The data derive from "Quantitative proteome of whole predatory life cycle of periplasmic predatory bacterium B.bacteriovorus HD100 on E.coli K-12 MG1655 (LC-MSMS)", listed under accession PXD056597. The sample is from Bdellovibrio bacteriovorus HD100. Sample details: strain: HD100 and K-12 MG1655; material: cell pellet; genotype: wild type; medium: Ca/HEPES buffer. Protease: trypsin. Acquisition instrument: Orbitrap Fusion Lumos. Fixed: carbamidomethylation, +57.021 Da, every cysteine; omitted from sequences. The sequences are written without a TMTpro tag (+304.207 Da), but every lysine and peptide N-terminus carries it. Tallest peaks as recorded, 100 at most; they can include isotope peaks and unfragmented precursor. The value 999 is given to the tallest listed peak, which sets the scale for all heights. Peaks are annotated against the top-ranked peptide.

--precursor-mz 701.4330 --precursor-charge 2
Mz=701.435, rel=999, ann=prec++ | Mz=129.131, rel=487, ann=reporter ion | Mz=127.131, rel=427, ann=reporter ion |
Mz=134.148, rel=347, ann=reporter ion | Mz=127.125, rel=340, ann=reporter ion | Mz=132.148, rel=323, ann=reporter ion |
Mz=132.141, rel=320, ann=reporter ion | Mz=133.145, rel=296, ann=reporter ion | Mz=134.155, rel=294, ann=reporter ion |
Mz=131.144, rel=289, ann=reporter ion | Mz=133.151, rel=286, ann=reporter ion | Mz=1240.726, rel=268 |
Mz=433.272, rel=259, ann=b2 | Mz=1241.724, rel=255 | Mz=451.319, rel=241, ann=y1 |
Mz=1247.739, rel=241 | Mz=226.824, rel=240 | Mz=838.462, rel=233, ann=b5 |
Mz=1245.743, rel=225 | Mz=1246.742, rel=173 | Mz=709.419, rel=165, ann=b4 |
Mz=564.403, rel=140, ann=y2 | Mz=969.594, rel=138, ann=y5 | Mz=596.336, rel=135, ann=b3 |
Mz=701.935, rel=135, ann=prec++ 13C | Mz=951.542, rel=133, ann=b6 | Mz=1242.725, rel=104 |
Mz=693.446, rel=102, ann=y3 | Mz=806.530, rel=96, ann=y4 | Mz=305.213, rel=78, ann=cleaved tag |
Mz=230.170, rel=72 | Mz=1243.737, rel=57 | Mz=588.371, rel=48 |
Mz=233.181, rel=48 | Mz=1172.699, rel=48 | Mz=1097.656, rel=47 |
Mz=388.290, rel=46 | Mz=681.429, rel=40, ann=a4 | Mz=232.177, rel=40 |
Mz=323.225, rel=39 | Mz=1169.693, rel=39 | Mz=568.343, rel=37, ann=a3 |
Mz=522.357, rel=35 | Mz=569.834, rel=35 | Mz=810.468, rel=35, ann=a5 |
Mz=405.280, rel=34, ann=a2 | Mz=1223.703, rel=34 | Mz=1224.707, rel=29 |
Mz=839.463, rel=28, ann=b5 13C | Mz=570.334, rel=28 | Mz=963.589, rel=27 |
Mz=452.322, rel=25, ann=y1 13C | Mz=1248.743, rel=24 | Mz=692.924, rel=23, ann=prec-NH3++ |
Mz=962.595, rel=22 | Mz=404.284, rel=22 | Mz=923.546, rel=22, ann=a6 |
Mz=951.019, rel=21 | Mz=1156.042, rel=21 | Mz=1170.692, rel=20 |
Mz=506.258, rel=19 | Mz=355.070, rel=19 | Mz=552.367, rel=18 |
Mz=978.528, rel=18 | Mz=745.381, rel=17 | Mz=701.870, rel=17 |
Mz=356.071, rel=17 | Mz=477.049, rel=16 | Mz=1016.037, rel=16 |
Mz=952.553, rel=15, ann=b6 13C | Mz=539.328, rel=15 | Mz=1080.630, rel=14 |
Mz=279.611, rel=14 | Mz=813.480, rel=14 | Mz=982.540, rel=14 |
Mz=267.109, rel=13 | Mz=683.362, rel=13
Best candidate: AGYLELK
Estimated probability: 0.98
PTMs: only the fixed ones | Elemental formula: C53[13C]14H110N10[15N]4O17 | Theoretical neutral mass: 1400.8524 Da | Cleavages seen: 5 of 6 | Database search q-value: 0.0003 | Species: Bdellovibrio bacteriovorus | Observed mass: 1400.851 Da | Stretches of unproven order: A1-G2